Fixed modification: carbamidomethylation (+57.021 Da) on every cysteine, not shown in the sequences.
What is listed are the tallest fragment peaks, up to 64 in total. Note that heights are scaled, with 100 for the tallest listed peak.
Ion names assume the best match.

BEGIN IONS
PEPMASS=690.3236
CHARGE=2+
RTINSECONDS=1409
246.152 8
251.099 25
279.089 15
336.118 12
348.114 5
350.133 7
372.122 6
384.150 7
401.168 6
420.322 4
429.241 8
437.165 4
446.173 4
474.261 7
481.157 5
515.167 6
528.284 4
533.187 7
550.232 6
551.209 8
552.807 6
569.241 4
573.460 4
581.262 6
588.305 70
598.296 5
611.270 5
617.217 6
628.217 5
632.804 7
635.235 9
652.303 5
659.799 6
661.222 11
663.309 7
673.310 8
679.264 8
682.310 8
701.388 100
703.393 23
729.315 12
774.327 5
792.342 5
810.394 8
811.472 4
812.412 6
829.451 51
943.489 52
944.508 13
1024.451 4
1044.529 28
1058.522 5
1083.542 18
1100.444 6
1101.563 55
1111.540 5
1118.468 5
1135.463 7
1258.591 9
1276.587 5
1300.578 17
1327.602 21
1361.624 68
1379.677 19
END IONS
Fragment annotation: {"y2 +AR": 246.152, "y4 +DL": 474.261, "y5 +N": 588.305, "y6 +I": 701.388, "y7 +Q": 829.451, "y8 +N": 943.489, "y9 +T": 1044.529, "y10 +G": 1101.563, "y11^2+ +Y": 632.804, "b3 +DYG": 336.118, "b4 +T": 437.165, "b5 +N": 551.209, "b6 +Q": 679.264, "b7 +I": 792.342, "y7-NH3": 812.412, "y10-H2O": 1083.542, "b5-H2O": 533.187, "b7-H2O": 774.327, "a2": 251.099}
Match: DYGTNQINDLAR (99%)
Molecular formula: C57H90N18O22
Monoisotopic mass: 1378.6477 Da
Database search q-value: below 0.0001
Residues the ladder does not order: D9-L10, A11-R12

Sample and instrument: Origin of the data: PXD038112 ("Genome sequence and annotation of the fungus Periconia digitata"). The sample was prepared from Periconia digitata. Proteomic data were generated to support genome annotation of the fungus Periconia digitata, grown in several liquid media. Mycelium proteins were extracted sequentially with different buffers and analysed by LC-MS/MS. Sample details: strain: Y3 (CNCM I-4278); material: mycelium. Enzyme: trypsin. The instrument was timsTOF Pro.